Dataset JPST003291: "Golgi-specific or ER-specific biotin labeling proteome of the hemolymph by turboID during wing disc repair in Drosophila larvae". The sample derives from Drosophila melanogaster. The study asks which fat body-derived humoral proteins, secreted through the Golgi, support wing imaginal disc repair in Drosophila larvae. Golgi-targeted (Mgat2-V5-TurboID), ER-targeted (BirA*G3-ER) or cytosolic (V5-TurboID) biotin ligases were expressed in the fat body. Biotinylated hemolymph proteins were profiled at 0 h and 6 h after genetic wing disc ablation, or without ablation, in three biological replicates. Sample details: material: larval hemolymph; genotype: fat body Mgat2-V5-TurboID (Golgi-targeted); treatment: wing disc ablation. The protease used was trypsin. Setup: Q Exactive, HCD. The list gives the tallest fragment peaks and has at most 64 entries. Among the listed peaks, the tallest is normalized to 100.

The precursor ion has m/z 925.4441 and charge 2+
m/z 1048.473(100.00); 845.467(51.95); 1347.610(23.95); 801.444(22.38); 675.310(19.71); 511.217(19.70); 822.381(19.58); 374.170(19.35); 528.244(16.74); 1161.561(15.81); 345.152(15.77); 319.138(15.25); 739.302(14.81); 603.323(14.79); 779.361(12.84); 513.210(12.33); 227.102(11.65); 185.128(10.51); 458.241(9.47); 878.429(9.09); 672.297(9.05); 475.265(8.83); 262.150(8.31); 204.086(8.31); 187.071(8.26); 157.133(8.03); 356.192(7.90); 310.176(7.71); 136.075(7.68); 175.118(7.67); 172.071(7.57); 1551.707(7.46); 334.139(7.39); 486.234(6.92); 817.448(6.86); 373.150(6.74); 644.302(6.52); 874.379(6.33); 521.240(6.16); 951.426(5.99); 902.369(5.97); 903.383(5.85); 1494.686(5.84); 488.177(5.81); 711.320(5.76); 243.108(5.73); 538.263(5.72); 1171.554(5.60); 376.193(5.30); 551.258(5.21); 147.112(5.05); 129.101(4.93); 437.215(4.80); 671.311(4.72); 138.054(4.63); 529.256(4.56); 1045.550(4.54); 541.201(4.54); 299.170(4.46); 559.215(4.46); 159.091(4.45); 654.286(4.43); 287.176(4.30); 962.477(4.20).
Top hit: LANGFGEIPEFFW[Dioxidation]YK, 90%
Precursor mass error: +0.7 ppm
Cleavages seen: 12 of 14
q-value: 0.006
Protein: Larval serum protein 1 gamma chain (Lsp1gamma, P11997)
Residues: 337-351
Observed mass: 1848.874 Da
Order not fixed by the main ion series: L1-A2, G6-E7
Identified fragments:
- 129.101: y1-H2O
- 136.075: imm. Y
- 147.112: y1
- 157.133: a2
- 159.091: imm. W
- 172.071: int. NG
- 185.128: b2
- 187.071: int. GE
- 227.102: int. PE
- 243.108: int. ANG
- 299.170: b3
- 310.176: y2
- 319.138: int. NGF
- 334.139: int. FGE
- 356.192: b4
- 374.170: int. PEF
- 486.234: b5-NH3
- 511.217: y3-NH3
- 513.210: int. FFW[Dioxidation]
- 521.240: int. PEFF
- 528.244: y3
- 671.311: b7-H2O
- 672.297: b7-NH3
- 675.310: y4
- 739.302: int. PEFFW[Dioxidation]
- 822.381: y5
- 902.369: int. PEFFW[Dioxidation]Y
- 951.426: y6
- 1048.473: y7
- 1161.561: y8
- 1347.610: y10
- 1494.686: y11
- 1551.707: y12